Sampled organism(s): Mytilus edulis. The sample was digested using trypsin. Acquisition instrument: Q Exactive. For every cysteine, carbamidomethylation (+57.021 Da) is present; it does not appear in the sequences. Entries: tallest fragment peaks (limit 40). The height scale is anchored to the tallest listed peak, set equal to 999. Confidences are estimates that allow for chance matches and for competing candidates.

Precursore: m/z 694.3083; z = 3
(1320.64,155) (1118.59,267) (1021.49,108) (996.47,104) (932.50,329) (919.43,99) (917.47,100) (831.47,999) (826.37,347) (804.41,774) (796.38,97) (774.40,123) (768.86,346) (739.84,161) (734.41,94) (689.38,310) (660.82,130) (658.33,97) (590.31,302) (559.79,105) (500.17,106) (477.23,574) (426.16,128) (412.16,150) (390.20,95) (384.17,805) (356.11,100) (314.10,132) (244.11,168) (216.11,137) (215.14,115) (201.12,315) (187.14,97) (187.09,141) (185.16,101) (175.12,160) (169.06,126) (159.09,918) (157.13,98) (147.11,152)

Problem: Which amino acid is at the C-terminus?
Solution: Lysine [K].

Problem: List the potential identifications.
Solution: EGGWDSESDWKDVLSGGEK
P(correct): 0.99
Other possibilities: n/a

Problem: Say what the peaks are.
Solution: 147.11 (y1+ +K), 390.20 (y4+ +GGE), 477.23 (y5+ +S), 590.31 (y6+ +L), 689.38 (y7+ +V), 804.41 (y8+ +D), 932.50 (y9+ +K), 1118.59 (y10+ +W), 559.79 (y10++), 1320.64 (y12+ +SD), 660.82 (y12++), 768.86 (y14++ +SE), 826.37 (y15++ +D), 919.43 (y16++ +W), 187.09 (y4-NH3++), 169.06 (b2-H2O+), 412.16 (b4-H2O+), 201.12 (internal LS), 216.11 (internal GW-CO), 244.11 (internal GW), 159.09 (immonium W)

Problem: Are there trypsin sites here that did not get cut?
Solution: The enzyme failed to cut after K11, giving a count of 1.

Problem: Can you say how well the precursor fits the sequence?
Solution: Since the calculated m/z is 694.3080, the error works out to +0.4 ppm.

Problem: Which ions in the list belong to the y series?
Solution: y1, y4, y5, y6, y7, y8, y9, y10, y12, y14, y15 and y16.

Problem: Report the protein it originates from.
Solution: ABCD2 (MEDL_32465, A0A8S3SJM0), residues 590 to 608.